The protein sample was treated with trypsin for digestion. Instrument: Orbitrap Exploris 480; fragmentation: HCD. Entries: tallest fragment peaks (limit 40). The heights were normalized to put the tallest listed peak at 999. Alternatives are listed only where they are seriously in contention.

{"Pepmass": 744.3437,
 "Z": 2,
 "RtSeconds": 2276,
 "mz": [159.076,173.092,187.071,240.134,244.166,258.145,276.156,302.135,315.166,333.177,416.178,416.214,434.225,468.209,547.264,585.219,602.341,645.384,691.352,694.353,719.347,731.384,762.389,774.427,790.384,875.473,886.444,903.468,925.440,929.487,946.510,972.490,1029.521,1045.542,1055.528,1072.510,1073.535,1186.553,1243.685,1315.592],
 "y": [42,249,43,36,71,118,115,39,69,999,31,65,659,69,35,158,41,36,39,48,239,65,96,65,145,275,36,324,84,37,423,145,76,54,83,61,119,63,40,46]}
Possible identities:
#1 TAENFRALC[+47.9847]TGEK - 90%
Modifications: trioxidation on C9
Monoisotopic mass: 1486.6722 Da
Explained intensity: 74%
Measured neutral mass: 1486.673 Da
Order taken from the database: T1-A2, E12-K13
Identified fragments:
333.18  y3
434.23  y4
903.47  b8
875.47  a8
173.09  b2
719.35  b6
585.22  y5
790.38  b7
258.15  y2-H2O
276.16  y2
762.39  a7
925.44  y8
315.17  y3-H2O
416.21  y4-H2O
1186.55  y10
1072.51  y9
1315.59  y11
187.07  internal GE
159.08  internal TG
691.35  a6
302.14  b3
886.44  b8-NH3
547.26  internal ENFR
416.18  b4